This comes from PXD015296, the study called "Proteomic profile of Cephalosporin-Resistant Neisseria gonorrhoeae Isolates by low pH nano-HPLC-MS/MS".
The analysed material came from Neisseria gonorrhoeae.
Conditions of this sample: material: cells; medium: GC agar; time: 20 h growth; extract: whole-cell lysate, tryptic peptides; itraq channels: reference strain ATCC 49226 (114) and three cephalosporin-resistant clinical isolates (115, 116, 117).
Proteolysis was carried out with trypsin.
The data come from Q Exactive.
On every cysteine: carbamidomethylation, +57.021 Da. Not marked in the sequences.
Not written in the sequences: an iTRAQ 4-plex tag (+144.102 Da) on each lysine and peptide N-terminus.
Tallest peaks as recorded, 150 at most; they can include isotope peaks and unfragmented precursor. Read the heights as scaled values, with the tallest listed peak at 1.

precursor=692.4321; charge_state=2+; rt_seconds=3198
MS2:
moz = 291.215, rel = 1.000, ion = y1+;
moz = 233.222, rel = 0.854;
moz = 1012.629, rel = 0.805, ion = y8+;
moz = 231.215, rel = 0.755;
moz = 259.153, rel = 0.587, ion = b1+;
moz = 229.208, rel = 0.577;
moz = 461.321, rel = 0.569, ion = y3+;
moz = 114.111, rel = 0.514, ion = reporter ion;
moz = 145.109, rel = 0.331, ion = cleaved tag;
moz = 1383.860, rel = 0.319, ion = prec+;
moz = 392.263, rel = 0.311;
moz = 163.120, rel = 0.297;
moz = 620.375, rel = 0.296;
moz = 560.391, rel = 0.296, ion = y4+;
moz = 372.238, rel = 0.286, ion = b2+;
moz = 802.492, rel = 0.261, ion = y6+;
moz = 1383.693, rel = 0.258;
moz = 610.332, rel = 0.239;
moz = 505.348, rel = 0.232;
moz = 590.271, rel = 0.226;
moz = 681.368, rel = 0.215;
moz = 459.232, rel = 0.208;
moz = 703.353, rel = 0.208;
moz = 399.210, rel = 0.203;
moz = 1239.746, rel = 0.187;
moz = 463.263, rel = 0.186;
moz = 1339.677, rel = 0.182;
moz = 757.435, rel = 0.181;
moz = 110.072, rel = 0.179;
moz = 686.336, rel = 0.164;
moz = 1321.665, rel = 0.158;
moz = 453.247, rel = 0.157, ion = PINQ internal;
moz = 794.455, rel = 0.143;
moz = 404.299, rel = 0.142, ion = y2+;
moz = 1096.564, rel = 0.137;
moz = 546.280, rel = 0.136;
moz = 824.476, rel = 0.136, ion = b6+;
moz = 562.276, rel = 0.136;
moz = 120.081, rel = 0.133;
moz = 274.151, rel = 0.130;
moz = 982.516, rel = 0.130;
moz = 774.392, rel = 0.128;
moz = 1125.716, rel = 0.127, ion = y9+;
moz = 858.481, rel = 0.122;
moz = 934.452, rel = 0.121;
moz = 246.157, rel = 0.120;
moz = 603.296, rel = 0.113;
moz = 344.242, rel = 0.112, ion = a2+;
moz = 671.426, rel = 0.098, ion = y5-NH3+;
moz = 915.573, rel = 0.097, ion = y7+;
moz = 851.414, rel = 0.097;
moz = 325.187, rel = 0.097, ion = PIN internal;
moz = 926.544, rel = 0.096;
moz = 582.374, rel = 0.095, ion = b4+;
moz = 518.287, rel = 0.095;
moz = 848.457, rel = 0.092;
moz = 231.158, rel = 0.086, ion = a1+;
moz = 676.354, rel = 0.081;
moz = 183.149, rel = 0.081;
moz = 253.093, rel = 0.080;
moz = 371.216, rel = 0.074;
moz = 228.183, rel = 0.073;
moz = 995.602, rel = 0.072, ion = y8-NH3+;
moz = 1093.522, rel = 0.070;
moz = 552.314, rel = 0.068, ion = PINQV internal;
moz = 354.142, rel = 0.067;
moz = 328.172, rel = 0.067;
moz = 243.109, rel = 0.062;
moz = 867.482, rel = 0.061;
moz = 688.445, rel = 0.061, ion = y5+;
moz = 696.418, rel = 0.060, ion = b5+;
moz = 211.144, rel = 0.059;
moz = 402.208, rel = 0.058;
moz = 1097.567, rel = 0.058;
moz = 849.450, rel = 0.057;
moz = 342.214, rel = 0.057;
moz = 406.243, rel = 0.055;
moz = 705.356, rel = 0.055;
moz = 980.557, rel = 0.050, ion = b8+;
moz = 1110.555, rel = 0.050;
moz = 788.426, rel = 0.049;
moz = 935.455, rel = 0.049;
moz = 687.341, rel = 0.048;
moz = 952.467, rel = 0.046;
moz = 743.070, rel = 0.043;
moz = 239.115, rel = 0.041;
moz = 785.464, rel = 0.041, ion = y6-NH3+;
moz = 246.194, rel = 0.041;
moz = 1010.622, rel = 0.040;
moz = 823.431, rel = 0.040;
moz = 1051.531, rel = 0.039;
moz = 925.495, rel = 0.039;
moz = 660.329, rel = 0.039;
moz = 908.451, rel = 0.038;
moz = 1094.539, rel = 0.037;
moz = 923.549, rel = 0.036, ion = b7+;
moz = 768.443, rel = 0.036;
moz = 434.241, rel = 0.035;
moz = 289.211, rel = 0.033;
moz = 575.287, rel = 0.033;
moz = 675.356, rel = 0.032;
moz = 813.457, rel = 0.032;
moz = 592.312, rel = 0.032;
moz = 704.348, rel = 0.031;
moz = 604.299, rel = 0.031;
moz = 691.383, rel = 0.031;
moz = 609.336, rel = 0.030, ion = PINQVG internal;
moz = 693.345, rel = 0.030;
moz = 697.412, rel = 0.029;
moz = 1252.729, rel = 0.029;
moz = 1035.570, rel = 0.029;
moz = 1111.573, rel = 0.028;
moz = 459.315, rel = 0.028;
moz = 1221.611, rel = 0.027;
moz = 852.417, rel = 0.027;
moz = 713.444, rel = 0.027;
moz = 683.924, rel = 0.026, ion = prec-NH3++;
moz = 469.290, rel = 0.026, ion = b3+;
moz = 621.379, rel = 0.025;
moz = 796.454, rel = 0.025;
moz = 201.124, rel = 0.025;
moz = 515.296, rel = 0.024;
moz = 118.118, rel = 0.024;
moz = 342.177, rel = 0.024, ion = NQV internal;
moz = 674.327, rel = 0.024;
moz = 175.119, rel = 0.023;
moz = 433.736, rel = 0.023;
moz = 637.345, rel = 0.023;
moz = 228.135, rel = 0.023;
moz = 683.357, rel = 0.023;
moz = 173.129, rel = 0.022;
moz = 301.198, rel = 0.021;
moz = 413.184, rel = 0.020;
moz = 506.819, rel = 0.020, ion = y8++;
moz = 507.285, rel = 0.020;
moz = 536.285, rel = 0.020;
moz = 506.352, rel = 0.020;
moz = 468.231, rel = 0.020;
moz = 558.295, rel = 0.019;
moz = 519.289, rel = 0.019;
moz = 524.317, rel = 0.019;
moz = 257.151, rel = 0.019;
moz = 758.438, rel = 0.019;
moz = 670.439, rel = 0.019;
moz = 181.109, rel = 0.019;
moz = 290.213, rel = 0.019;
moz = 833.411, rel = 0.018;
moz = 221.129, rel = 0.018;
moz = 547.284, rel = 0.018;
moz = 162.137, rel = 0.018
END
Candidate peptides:
1) NLPINQVGIK (firm)
Modifications: only the fixed ones
Calculated monoisotopic mass: 1382.8489 Da
Explained intensity: 38%
Likely also present: EQGMLAFGDK (2+, m/z 692.36): b2+ 402.208, y2+ 406.243, b3+ 459.232, y3+ 463.263, b4+ 590.271, y4+ 610.332, y5+ 681.368, b5+ 703.353, b6+ 774.392, y6+ 794.455, y7+ 925.495, y8+ 982.516